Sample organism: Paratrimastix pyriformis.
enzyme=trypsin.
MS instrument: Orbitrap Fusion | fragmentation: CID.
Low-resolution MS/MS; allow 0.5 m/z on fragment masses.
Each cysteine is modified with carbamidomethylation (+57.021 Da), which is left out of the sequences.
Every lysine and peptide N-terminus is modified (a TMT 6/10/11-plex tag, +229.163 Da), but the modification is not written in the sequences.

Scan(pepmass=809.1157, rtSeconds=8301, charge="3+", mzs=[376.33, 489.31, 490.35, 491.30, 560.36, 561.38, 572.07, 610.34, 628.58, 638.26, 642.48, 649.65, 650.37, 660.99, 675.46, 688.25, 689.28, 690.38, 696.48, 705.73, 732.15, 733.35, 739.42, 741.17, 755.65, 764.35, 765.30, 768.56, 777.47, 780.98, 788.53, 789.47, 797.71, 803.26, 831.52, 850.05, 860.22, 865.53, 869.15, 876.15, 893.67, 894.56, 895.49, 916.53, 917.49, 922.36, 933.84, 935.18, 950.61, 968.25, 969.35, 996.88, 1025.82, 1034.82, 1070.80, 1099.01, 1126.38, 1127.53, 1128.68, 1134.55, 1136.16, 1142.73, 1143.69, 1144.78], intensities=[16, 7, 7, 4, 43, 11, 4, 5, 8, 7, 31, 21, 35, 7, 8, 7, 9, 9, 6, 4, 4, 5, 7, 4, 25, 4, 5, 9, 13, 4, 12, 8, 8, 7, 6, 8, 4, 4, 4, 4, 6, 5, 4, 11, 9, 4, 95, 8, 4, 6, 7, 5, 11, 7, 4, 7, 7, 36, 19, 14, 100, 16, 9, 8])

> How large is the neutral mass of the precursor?
Mass (neutral) 2424.325 Da, computed as (m/z − 1.00728) × 3.

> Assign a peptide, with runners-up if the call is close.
{"GFGFINFDRPEGALDALK": "99%"}

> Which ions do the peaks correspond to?
y1 (376.33); y2 (489.31); y3 (560.36); y4 (675.46); y5 (788.53); y7 (916.53); y9 (1142.73); y9^2 (572.07); y10^2 (650.37); y12^2 (780.98); y15^2 (968.25); b6 (865.53); b8 (1127.53); b9^2 (642.48); b11^2 (755.65); b14^2 (876.15); b15^2 (933.84); b17^2 (1025.82); a4 (610.34); y3 isotope (561.38); b8 isotope (1128.68); y9 isotope (1143.69)

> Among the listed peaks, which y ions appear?
y1, y2, y3, y4, y5, y7, y9, y10, y12 and y15.

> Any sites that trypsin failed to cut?
No missed sites.

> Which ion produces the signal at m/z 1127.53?
It is b8 at m/z 1127.53: the first 8 residues (GFGFINFD), charge 1+.